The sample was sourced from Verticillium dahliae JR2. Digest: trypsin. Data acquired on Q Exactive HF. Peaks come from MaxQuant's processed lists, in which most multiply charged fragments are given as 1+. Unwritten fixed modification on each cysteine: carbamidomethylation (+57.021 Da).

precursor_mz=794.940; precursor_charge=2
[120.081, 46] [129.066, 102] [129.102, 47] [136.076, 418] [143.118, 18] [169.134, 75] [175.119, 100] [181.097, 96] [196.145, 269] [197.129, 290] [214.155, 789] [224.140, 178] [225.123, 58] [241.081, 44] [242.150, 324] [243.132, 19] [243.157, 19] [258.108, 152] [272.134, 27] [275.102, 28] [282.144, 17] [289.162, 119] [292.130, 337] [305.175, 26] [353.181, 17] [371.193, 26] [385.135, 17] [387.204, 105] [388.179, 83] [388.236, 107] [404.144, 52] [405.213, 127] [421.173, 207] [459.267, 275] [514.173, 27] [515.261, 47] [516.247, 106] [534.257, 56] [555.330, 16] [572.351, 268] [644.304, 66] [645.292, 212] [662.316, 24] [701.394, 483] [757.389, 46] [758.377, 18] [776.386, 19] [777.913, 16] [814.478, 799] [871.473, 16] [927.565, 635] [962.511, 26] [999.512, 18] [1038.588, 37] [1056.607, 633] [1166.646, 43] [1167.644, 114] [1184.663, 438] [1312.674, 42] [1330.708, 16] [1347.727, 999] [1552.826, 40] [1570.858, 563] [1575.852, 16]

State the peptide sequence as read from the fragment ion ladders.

In neutral form, the 2+ precursor at m/z 794.940 has a mass of 1587.865 Da.

Reading the y ions from the C-terminus, with water plus a proton (19.018) as the start:
y1 175.119: +156.101 = R
y2 289.162: +114.043 = N
y4 459.267: +170.105 = a mass that would fit A + V, or G + L/I
y5 572.351: +113.084 = L/I
y6 701.394: +129.043 = E
y7 814.478: +113.084 = L/I
y8 927.565: +113.087 = L/I
y9 1056.607: +129.042 = E
y10 1184.663: +128.056 = Q
y11 1347.727: +163.064 = Y
From the last y ion to the intact peptide (MH+): 241.15 = a mass that would fit L/I + Q

From a start of one proton (1.007), the b ions read from the N-terminal end:
b2 242.150: +241.143 = a mass that would fit L/I + Q
b3 405.213: +163.063 = Y
b5 662.316: +257.103 = a mass that would fit A + W, or C(+57.02) + P, or E + Q

From these steps alone: (241.143 Da)YQELLEL(170.105 Da)NR. L stands for leucine or isoleucine, which have the same mass.

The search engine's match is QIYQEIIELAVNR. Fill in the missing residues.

Gap 241.143 -> QI (241.143)
Gap 170.105 -> AV (170.106)
Whole peptide: calculated 1587.862 Da, measured 1587.865.

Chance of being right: 99%
Assigned peaks:
mz,ion
136.076,imm. Y
175.119,y1
214.155,a2
224.140,b2-H2O
225.123,b2-NH3
242.150,b2
243.132,internal EI
258.108,internal QE
272.134,y2-NH3
289.162,y2
292.130,internal YQ
353.181,internal QEI-H2O
371.193,internal QEI
387.204,b3-H2O
405.213,b3
421.173,internal YQE
459.267,y4
515.261,b4-H2O
516.247,b4-NH3
534.257,internal IYQE
555.330,y5-NH3
572.351,y5
644.304,b5-H2O
645.292,b5-NH3
662.316,b5
701.394,y6
757.389,b6-H2O
758.377,b6-NH3
814.478,y7
927.565,y8
999.512,b8-H2O
1038.588,y9-H2O
1056.607,y9
1166.646,y10-H2O
1167.644,y10-NH3
1184.663,y10
1330.708,y11-NH3
1347.727,y11